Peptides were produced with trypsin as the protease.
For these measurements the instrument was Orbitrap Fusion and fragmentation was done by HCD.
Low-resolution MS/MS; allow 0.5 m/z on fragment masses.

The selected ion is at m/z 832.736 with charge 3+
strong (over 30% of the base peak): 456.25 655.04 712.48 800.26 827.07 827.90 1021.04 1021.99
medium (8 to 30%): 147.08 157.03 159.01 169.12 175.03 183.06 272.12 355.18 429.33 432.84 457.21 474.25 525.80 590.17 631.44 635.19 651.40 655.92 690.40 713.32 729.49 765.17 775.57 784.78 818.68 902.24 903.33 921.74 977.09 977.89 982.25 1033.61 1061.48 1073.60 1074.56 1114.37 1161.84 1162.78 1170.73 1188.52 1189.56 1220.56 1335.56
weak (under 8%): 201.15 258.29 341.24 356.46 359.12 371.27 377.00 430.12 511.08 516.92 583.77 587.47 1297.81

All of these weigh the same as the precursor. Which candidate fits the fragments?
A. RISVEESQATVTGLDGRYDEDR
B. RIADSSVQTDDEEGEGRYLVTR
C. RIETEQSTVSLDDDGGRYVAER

Candidate B: RIADSSVQTDDEEGEGRYLVTR. b and y ions that find a matching peak: 9 for A, 20 for B and 7 for C.

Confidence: 99%
Fragment matches:
mz,ion
175.03,y1 +R
651.40,y5
432.84,y7^2 +GR
525.80,y9^2 +GE
655.04,y11^2 +EE
712.48,y12^2 +D
1021.04,y18^2
1114.37,y20^2 +AD
1170.73,y21^2 +I
341.24,b3 +RIA
456.25,b4 +D
272.12,b5^2 +S
729.49,b7 +SV
429.33,b8^2 +Q
1073.60,b10 +TD
1188.52,b11 +D
1061.48,b19^2
157.03,y1-H2O
258.29,y2-H2O
1033.61,y9-NH3
590.17,y15^3 or y10^2
1161.84,b21^2 or y21-H2O^2
827.07,precursor-H2O^3
457.21,b4 isotope
1189.56,b11 isotope